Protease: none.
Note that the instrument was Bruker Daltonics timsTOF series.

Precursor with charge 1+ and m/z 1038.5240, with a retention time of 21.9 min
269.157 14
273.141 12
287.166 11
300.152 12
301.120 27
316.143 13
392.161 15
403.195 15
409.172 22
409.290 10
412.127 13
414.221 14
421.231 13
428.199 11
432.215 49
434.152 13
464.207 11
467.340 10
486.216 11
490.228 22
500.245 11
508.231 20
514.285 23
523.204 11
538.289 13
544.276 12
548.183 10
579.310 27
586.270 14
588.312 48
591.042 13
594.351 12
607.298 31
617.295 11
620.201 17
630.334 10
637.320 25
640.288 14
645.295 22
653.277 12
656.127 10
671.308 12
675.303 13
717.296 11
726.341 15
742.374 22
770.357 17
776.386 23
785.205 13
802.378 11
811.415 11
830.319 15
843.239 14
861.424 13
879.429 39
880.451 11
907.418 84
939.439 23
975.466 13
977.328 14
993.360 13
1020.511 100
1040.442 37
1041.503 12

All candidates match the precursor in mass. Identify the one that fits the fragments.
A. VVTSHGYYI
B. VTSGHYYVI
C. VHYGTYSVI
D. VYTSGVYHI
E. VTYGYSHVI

Answer: D

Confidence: firm
Identified fragments: 269.16 (y2); 432.22 (y3); 490.23 (b5-H2O); 508.23 (b5); 579.31 (a6); 588.31 (y5); 607.30 (b6); 742.37 (a7); 770.36 (b7); 776.39 (y7); 879.43 (a8); 907.42 (b8); 939.44 (y8); 1020.51 (p-H2O)